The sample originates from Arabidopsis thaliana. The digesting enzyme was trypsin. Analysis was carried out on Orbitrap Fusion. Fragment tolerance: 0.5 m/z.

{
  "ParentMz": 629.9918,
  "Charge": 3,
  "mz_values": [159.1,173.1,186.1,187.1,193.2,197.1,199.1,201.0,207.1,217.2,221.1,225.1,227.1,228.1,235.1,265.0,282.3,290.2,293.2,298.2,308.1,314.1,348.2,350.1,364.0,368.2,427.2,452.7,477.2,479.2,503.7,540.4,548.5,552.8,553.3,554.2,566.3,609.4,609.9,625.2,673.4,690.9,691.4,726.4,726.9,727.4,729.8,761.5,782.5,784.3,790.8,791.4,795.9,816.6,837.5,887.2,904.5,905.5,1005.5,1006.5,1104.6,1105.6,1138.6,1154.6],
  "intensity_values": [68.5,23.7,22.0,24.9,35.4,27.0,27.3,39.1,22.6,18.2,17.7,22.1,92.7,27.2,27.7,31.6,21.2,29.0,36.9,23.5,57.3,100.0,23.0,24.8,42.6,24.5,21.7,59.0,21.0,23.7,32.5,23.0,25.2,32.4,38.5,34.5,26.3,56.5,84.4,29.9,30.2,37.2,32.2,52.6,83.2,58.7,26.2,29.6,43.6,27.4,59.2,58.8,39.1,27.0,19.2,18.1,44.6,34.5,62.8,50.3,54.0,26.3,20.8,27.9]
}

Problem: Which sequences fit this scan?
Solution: SGYEAYLVTHNLLISHA
Posterior probability: 99%

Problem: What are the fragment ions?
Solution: y2 (227.1) | y3 (314.1) | y4 (427.2) | y5 (540.4) | y8 (904.5) | y8^2+ (452.7) | y9 (1005.5) | y9^2+ (503.7) | y10 (1104.6) | y10^2+ (553.3) | y11^2+ (609.4) | y12^2+ (690.9) | y13^2+ (726.4) | y14^2+ (790.8) | b3 (308.1) | b7 (784.3) | b3-H2O (290.2) | y9 13C (1006.5) | y10 13C (1105.6)

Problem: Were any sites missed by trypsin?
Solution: Zero missed sites.

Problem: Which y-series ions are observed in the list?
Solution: y2, y3, y4, y5, y8, y9, y10, y11, y12, y13 and y14.